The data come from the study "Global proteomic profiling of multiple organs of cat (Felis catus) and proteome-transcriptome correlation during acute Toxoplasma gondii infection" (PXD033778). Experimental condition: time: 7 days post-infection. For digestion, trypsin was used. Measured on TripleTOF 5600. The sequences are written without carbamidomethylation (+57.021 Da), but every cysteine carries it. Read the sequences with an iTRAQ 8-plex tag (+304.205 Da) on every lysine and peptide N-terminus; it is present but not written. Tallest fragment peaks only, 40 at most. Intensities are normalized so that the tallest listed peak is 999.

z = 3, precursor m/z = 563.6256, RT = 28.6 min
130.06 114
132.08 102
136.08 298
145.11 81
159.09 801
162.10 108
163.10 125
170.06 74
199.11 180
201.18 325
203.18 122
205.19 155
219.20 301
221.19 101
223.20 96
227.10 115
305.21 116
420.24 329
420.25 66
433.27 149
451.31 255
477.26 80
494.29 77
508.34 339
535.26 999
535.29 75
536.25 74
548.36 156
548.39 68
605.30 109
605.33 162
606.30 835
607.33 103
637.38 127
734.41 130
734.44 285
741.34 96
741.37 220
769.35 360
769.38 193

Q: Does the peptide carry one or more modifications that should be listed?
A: No, none to report.

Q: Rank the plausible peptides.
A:
1) DDAYWPEGK	99%

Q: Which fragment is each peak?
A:
mz,ion
451.31,y1 +K
508.34,y2 +G
637.38,y3 +E
734.44,y4 +P
420.24,b1 +D
535.26,b2 +D
606.30,b3 +A
769.35,b4 +Y
227.10,internal PE
136.08,imm. Y
159.09,imm. W

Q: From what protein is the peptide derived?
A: Scaffold attachment factor B2 (SAFB2, A0ABI7ZP83), residues 842 to 850.

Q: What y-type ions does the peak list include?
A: y1, y2, y3 and y4.

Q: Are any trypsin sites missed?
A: Zero missed sites.